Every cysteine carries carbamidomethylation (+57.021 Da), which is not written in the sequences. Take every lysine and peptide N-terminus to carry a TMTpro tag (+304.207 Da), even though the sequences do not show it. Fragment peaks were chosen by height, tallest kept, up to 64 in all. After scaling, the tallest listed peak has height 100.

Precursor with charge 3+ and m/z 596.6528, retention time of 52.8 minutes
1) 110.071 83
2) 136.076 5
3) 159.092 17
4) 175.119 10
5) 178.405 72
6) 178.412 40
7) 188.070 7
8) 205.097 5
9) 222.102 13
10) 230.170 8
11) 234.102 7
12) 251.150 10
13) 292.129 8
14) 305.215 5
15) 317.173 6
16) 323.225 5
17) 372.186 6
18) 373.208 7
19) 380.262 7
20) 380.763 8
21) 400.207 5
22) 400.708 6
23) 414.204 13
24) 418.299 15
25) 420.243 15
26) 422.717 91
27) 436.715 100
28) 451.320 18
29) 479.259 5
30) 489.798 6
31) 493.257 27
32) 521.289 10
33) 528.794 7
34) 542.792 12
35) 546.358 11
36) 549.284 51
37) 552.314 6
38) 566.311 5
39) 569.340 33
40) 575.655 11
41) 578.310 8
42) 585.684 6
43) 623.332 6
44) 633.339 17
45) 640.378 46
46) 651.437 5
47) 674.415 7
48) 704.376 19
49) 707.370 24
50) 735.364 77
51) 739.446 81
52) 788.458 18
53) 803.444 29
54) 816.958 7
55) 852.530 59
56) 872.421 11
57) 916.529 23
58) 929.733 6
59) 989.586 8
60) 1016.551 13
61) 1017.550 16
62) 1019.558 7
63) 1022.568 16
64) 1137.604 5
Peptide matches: {"DEWHLVAPM[+15.9949]LTR": "99%"}
Calculated mass: 1786.9361 Da | Backbone bonds with an ion: 8 of 11 | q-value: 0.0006
Matched peaks: 110.07 (H immonium), 159.09 (W immonium), 175.12 (y1), 251.15 (int HL), 305.22 (cleaved tag), 317.17 (y5²⁺), 420.24 (b1), 436.72 (b4²⁺), 493.26 (b5²⁺), 521.29 (a2), 542.79 (b6²⁺), 549.28 (b2), 569.34 (y5-CH4SO), 578.31 (b7²⁺), 633.34 (y5), 640.38 (y6-CH4SO), 704.38 (y6), 707.37 (a3), 735.36 (b3), 739.45 (y7-CH4SO), 803.44 (y7), 852.53 (y8-CH4SO), 872.42 (b4), 916.53 (y8), 989.59 (y9-CH4SO), 1137.60 (b7-H2O)

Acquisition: Organism of origin: Homo sapiens. The study asks whether O-acetyl-ADP-ribose, a byproduct of sirtuin deacetylation, and related metabolites bind proteins. HCT116 cell lysates were treated with water or each metabolite, heated over a temperature gradient, and the soluble proteome was quantified in one TMTpro multiplex using a proteome integral solubility (PISA) assay. The runs are basic reversed-phase fractions of that single multiplex. Proteins were digested with trypsin. The spectra come from Orbitrap Fusion Lumos, and fragmentation was by HCD.